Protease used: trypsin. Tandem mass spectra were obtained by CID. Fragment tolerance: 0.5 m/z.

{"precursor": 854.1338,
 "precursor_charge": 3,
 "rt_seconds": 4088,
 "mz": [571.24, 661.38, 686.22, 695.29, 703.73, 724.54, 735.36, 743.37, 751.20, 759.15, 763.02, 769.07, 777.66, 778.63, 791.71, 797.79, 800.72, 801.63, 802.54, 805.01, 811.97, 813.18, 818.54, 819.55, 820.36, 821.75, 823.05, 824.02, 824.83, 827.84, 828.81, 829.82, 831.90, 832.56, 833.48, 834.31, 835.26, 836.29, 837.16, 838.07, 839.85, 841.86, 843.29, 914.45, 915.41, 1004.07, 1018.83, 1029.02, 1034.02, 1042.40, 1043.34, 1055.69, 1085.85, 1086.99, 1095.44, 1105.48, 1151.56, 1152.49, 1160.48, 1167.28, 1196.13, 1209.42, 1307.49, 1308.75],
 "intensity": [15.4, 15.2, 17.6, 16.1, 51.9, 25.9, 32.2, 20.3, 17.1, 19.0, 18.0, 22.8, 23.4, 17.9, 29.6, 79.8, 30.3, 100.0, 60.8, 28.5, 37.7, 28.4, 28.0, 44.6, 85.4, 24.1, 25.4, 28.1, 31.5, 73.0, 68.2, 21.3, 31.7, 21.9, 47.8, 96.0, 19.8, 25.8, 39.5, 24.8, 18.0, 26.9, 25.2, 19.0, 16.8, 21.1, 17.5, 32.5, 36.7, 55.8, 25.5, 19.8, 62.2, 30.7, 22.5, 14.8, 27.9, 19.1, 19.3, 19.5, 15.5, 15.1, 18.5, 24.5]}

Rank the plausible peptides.
* [Carbamidomethyl]-LGYSPLHQAAQQGHTDIVTLLLK [85%]

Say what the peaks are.
797.79 y22(3+)
1085.85 y20(2+)
1042.40 y19(2+)
824.02 b15(2+)
1151.56 b21(2+)
769.07 y14(2+)
1095.44 b10
1167.28 y21(2+)
914.45 y8
1196.13 y22(2+)

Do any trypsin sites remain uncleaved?
Count: 0.